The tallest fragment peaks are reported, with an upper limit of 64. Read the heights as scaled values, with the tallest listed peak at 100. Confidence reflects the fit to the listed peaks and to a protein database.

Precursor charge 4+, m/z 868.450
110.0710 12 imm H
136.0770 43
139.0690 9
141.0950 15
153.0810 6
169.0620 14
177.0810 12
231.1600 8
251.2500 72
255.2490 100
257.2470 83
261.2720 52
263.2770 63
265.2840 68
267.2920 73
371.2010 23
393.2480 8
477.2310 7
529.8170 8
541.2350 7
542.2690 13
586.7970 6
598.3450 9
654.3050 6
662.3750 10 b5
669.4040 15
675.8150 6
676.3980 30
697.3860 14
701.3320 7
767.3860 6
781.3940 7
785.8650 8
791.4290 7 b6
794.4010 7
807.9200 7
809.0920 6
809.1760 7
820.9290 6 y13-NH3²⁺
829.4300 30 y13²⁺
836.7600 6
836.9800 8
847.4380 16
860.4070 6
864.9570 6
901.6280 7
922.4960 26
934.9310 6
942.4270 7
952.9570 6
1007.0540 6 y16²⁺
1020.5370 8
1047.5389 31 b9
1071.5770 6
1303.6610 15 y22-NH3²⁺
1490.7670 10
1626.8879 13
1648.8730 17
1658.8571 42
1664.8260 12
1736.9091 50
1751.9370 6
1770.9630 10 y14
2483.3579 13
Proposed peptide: [TMTpro]-AAGASEGQAPGEQELLPAGQAQVHSEMAK[TMTpro]
Confidence in the match: 0.60
Not ruled out: another sequence or form (confidence 0.40)
Measured neutral mass: 3469.771 Da

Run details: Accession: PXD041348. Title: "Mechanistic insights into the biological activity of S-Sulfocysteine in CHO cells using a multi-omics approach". The sample was taken from Cricetulus griseus. Protease used: trypsin. MS/MS acquired on timsTOF Pro.